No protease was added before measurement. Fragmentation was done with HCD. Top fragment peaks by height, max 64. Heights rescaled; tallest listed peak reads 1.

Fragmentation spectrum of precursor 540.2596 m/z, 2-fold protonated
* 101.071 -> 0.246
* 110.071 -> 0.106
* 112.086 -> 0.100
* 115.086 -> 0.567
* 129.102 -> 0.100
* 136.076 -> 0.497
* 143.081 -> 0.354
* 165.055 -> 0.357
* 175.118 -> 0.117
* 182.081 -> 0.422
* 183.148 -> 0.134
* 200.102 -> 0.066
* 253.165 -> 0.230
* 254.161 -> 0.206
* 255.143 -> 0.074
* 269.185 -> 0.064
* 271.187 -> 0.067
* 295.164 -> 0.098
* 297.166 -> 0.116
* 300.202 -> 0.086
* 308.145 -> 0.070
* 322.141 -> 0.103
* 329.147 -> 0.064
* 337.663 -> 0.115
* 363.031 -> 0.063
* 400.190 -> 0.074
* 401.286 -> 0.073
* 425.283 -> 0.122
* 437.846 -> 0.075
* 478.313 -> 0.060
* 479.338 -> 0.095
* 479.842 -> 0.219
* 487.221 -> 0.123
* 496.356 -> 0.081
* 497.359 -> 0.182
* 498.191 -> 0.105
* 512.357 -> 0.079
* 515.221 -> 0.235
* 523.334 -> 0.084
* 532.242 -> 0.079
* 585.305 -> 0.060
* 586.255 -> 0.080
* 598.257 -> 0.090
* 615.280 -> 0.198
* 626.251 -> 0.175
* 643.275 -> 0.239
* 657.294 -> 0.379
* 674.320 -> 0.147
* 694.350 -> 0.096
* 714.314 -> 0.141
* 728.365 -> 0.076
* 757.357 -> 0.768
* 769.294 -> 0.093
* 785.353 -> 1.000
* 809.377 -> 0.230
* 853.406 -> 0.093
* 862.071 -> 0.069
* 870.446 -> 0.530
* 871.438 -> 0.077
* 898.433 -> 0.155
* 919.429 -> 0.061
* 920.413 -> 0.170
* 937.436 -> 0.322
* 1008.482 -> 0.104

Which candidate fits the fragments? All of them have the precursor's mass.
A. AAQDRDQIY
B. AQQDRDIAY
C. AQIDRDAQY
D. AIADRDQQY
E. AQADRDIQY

Selected: A, AAQDRDQIY.

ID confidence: confident
Assignments: b7 (785.353) | a7 (757.357) | a2 (115.086) | a8 (870.446) | imm(Y) (136.076) | y1 (182.081) | b6 (657.294) | b2 (143.081) | y7 (937.436) | imm(Q) (101.071) | internal QDRD (515.221) | y6 (809.377) | y7-NH3 (920.413) | b8 (898.433) | y8 (1008.482) | imm(R-NH3) (112.086) | y2 (295.164) | y5 (694.350) | b6(2+) (329.147) | y7-H2O (919.429)